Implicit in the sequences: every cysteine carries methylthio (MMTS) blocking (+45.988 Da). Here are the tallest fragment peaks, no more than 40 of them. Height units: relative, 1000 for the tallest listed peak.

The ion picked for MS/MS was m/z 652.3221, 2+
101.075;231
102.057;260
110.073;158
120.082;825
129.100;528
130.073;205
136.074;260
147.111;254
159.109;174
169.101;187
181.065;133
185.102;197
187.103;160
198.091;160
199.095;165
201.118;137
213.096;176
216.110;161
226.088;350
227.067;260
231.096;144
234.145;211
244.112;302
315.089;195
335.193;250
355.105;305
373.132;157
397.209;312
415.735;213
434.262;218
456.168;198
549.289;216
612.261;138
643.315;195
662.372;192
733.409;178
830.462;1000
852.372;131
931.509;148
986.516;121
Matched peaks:
147.111 y1
234.145 y2
335.193 y3
434.262 y4
549.289 y5
662.372 y6
733.409 y7
830.462 y8
415.735 y8++
931.509 y9
373.132 b3
227.067 b2-NH3
456.168 b4-H2O
852.372 b8-H2O
643.315 prec-H2O++
397.209 internal-PALD
Sequences that fit:
1) QDETPALDVTSK [0.99]
Modified residues: none; Calculated mass: 1302.6303 Da; Error: -0.5 ppm; Share of listed intensity explained: 42%; Protein match: GRIP and coiled-coil domain-containing protein (LOC102604558, M1BJX6); Protein positions: 383-394; Protein's organism: Solanum tuberosum; Observed mass: 1302.630 Da

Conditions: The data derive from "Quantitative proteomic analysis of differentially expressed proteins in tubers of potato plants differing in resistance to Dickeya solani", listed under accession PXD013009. Organism of origin: Solanum tuberosum. Lyophilized tuber tissue solubilized in ammonium bicarbonate/SDS, acetone precipitated, Lys-C and trypsin digested; nanoACQUITY BEH C18 nano-LC (5-35% acetonitrile, 180 min) coupled to Q Exactive, data-dependent MS/MS. Experimental condition: material: tuber tissue. The proteins underwent trypsin digestion. Note that the instrument was Q Exactive.